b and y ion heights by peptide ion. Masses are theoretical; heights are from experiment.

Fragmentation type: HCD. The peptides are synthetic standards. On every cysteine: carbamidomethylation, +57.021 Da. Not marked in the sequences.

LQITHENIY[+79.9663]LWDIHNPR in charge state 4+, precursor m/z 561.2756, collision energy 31
(175.119,13%) [y1]; (242.150,78%) [b2]; (262.140,69%) [y4^2+]; (272.172,61%) [y2]; (318.682,68%) [y5^2+]
(376.196,16%) [y6^2+]; (386.215,69%) [y3]; (469.236,46%) [y7^2+]; (523.274,88%) [y4]; (596.274,56%) [y13^3+]
(629.956,55%) [y14^3+]; (636.358,46%) [y5]; (647.292,34%) [y9^2+]; (667.651,69%) [y15^3+]; (751.385,100%) [y6]
(760.856,14%) [y11^2+]; (825.377,11%) [y12^2+]; (836.426,11%) [b7]; (893.907,15%) [y13^2+]; (937.464,52%) [y7]
(1050.548,13%) [y8]; (1293.578,9%) [y9]

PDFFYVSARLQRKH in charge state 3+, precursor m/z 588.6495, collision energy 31
(156.077,39%) [y1]; (213.087,77%) [b2]; (284.172,2%) [y2]; (360.155,30%) [b3]; (454.780,3%) [y7^2+]
(498.297,13%) [y8^2+]; (507.224,5%) [b4]; (547.831,25%) [y9^2+]; (629.362,77%) [y10^2+]; (670.287,2%) [b5]
(702.897,71%) [y11^2+]; (776.431,99%) [y12^2+]; (804.936,3%) [b13^2+]; (833.944,100%) [y13^2+]

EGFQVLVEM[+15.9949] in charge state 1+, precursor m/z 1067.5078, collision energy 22
(166.053,1%) [y1]; (295.096,6%) [y2]; (394.164,7%) [y3]; (462.198,8%) [b4]; (507.248,37%) [y4]
(561.267,31%) [b5]; (606.317,15%) [y5]; (674.351,73%) [b6]; (734.375,5%) [y6]; (773.419,100%) [b7]
(881.444,2%) [y7]; (902.462,38%) [b8]